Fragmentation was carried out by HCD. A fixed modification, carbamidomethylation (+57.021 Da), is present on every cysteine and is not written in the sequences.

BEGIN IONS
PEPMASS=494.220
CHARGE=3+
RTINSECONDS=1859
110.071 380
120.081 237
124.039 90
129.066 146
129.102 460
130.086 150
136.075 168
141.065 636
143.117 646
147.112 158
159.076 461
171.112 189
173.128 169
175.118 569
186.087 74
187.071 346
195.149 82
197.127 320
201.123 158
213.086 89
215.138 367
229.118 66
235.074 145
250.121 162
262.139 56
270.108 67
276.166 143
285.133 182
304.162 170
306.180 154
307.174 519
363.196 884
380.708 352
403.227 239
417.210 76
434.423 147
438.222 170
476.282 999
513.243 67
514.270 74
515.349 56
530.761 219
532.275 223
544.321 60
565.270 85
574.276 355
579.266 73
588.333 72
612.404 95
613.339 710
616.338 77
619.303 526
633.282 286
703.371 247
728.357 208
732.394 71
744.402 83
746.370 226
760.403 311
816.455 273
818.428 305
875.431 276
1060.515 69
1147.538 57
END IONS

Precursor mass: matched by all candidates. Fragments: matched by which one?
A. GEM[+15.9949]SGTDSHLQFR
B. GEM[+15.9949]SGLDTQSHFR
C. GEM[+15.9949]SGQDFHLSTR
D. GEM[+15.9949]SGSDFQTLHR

Choose C, GEM[+15.9949]SGQDFHLSTR.

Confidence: 0.99
Annotated peaks: immonium H at 110.071 | immonium F at 120.081 | a2 at 159.076 | LS-CO internal at 173.128 | y1 at 175.118 | GQ internal at 186.087 | b2 at 187.071 | LS internal at 201.123 | M[+15.9949]S internal at 235.074 | b3-CH4SO at 270.108 | y2 at 276.166 | FH internal at 285.133 | y5(2+) at 307.174 | y3 at 363.196 | y6(2+) at 380.708 | y7(2+) at 438.222 | y4 at 476.282 | DFHL internal at 513.243 | y9(2+) at 530.761 | y10-H2O(2+) at 565.270 | y10(2+) at 574.276 | y5 at 613.339 | y6 at 760.403 | y7 at 875.431 | y9 at 1060.515 | y10 at 1147.538